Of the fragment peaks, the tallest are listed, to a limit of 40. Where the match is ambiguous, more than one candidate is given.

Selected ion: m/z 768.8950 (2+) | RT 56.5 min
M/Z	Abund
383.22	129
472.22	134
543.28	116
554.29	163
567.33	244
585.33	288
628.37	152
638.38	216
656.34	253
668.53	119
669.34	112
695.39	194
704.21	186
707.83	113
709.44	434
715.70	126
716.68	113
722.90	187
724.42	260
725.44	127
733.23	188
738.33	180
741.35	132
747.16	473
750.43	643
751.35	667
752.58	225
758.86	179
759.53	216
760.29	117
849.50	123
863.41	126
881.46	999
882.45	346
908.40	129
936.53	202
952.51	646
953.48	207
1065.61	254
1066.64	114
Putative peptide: ASAELLAPHVQHYT, highly likely
Chemical formula: C69H105N19O21
Calculated monoisotopic mass: 1535.7732 Da
Error: +1.4 ppm
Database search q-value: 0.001
Neutral mass: 1535.775 Da
Peptide ends: one end was not made by the enzyme
Residues the ladder does not order: A1-L5, P8-Y13
Peaks accounted for:
- b5, 472.22
- b6-18, 567.33
- b6, 585.33
- b7-18, 638.38
- b7, 656.34
- b13(2+), 709.44
- y7-18, 863.41
- y7, 881.46
- y7+i, 882.45
- y8, 952.51
- y8+i, 953.48
- y9, 1065.61
- y9+i, 1066.64

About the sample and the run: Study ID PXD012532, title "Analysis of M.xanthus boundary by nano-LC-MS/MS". Sample species: Myxococcus xanthus DK 1622. Proteomics of Myxococcus xanthus colony boundaries formed between wild-type DK1622 and the incompatible immunity mutant ΔMXAN_0049 on agar plates. Cells from the boundary zone are compared with cells from non-boundary interaction zones (DK1622 against DK1622 and ΔMXAN_0049 against ΔMXAN_0049), with three biological replicates each. Recorded for this sample: strain: DK1622; material: colony cells from interaction zone; medium: CTT agar (1.5%); pairing: wild type with wild type (non-boundary); genotype: wild type. The digestion used trypsin. Fragment spectra were generated by CID and measured on LTQ Orbitrap Velos. MS2 resolution: low (0.5 m/z tolerance).